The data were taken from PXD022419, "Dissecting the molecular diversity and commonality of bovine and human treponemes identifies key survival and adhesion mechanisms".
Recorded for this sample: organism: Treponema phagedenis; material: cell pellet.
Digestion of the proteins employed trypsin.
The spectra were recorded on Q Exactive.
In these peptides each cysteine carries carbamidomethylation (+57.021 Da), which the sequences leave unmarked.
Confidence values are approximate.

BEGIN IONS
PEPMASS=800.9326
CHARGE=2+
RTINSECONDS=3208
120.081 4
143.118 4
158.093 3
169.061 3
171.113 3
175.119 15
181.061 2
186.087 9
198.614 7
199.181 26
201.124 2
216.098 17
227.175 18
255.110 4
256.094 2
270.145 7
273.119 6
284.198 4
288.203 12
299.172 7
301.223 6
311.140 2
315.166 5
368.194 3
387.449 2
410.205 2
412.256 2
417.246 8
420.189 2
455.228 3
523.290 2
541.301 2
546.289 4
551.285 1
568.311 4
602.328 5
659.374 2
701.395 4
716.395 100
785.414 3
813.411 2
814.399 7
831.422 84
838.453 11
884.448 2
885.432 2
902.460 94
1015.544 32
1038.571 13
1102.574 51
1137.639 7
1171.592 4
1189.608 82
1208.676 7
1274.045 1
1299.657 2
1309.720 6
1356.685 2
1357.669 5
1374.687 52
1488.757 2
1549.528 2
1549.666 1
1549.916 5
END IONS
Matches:
1) ILGQSSLAN(+0.98)GIEEIR 99%
Modifications: deamidation on N9; Elemental formula: C68H117N19O25; Calculated monoisotopic mass: 1599.8468 Da; Explained intensity: 85%; Cleavages seen: 13 of 14
Ion assignments: 175.119 = y(1) | 288.203 = y(2) | 417.246 = y(3) | 546.289 = y(4) | 659.374 = y(5) | 716.395 = y(6) | 831.422 = y(7) | 902.460 = y(8) | 1015.544 = y(9) | 1102.574 = y(10) | 1189.608 = y(11) | 1374.687 = y(13) | 227.175 = b(2) | 284.198 = b(3) | 412.256 = b(4) | 158.093 = y(1)-NH3 | 813.411 = y(7)-H2O | 814.399 = y(7)-NH3 | 884.448 = y(8)-H2O | 885.432 = y(8)-NH3 | 1171.592 = y(11)-H2O | 1299.657 = y(12)-H2O | 1356.685 = y(13)-H2O | 1357.669 = y(13)-NH3 | 568.311 = b(6)-H2O | 199.181 = a(2) | 143.118 = internal LG-CO | 171.113 = internal LG | 186.087 = internal GQ | 201.124 = internal SL | 216.098 = internal QS | 255.110 = internal GQS-H2O | 273.119 = internal GQS | 299.172 = internal LGQ